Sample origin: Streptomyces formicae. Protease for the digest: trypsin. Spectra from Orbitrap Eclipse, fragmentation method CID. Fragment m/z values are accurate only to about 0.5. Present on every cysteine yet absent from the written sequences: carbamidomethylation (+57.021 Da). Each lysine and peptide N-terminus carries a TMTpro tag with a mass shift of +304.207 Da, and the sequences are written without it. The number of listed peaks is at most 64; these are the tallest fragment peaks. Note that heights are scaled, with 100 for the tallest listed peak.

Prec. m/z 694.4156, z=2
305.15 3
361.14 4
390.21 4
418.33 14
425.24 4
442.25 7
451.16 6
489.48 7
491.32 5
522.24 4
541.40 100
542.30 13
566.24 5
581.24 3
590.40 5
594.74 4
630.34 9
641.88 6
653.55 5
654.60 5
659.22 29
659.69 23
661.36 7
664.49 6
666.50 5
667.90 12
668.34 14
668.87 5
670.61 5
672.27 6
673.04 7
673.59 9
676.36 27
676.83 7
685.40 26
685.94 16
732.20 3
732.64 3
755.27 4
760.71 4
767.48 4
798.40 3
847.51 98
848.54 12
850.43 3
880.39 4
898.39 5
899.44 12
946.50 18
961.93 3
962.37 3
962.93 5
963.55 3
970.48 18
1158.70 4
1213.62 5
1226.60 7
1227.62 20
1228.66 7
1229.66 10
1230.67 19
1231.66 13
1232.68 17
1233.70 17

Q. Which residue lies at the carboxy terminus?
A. R, that is, arginine.

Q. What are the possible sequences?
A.
1) LATAADVPAVR	very high

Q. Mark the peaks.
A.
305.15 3 unknown
361.14 4 unknown
390.21 4 a1+
418.33 14 b1+
425.24 4 y4-NH3+
442.25 7 y4+
451.16 6 unknown
489.48 7 unknown
491.32 5 unknown
522.24 4 unknown
541.40 100 y5+
542.30 13 y5+ isotope
566.24 5 unknown
581.24 3 unknown
590.40 5 b3+
594.74 4 unknown
630.34 9 unknown
641.88 6 unknown
653.55 5 unknown
654.60 5 unknown
659.22 29 unknown
659.69 23 unknown
661.36 7 b4+
664.49 6 unknown
666.50 5 unknown
667.90 12 unknown
668.34 14 unknown
668.87 5 unknown
670.61 5 unknown
672.27 6 unknown
673.04 7 unknown
673.59 9 unknown
676.36 27 unknown
676.83 7 unknown
685.40 26 precursor-H2O++
685.94 16 unknown
732.20 3 unknown
732.64 3 unknown
755.27 4 unknown
760.71 4 unknown
767.48 4 unknown
798.40 3 y8+
847.51 98 b6+
848.54 12 b6+ isotope
850.43 3 unknown
880.39 4 unknown
898.39 5 unknown
899.44 12 y9+
946.50 18 b7+
961.93 3 unknown
962.37 3 unknown
962.93 5 unknown
963.55 3 unknown
970.48 18 y10+
1158.70 4 unknown
1213.62 5 b10+
1226.60 7 unknown
1227.62 20 unknown
1228.66 7 unknown
1229.66 10 unknown
1230.67 19 unknown
1231.66 13 unknown
1232.68 17 unknown
1233.70 17 unknown